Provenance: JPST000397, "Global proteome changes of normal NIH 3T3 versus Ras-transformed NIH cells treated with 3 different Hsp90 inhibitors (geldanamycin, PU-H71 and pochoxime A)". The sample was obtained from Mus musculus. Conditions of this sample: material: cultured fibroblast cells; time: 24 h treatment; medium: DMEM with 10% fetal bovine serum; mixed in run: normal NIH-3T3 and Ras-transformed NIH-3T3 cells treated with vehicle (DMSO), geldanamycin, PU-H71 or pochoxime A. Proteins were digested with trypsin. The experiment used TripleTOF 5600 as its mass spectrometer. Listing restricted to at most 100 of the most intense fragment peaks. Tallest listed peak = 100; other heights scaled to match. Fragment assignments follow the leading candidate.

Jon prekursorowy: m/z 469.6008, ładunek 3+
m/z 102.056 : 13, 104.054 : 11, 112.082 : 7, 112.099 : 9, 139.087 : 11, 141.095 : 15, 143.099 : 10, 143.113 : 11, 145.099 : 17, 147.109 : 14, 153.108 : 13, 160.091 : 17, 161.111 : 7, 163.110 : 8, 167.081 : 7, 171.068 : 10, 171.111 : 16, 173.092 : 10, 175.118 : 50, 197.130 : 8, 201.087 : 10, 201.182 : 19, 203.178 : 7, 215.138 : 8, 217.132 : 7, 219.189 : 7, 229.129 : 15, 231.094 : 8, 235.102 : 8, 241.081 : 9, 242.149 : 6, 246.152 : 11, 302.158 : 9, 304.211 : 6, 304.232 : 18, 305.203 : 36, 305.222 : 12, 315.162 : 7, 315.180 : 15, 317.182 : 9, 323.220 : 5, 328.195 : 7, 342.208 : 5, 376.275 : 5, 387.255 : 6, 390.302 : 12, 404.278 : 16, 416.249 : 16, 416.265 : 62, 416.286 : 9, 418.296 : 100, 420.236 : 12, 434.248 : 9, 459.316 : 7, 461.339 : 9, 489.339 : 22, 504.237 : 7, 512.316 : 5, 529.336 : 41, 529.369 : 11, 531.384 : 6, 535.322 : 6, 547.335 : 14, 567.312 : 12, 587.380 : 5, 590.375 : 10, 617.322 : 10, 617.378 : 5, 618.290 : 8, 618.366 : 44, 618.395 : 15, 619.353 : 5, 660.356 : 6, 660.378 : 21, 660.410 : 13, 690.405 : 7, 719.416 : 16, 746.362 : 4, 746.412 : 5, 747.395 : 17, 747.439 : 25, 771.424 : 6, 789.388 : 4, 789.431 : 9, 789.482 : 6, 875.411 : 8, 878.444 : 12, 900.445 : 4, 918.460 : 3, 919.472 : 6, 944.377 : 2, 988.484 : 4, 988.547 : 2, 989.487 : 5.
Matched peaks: 104.054 -> imm M, 175.118 -> y1, 229.129 -> y2-NH3, 242.149 -> int(GLA), 246.152 -> y2, 342.208 -> y3-NH3, 390.302 -> a1, 416.265 -> y4, 418.296 -> b1, 461.339 -> a2, 489.339 -> b2, 512.316 -> y5-NH3, 529.336 -> y5, 590.375 -> a3, 618.366 -> b3, 660.378 -> y6, 719.416 -> a4, 747.395 -> b4, 771.424 -> y7-H2O, 789.431 -> y7, 878.444 -> b5, 900.445 -> y8-H2O, 918.460 -> y8, 989.487 -> y9
Suggested sequence: (+304.21)-LAEEMLGLAR [0.99]
Chemical formula: C54[13C]7H107N16[15N]O18S | Monoisotopic mass: 1405.7906 Da | Precursor mass error: -7.1 ppm | Matched intensity: 42% | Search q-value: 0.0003 | Organism: Mus musculus | Observed mass: 1405.781 Da | Stretches of unproven order: G7-L8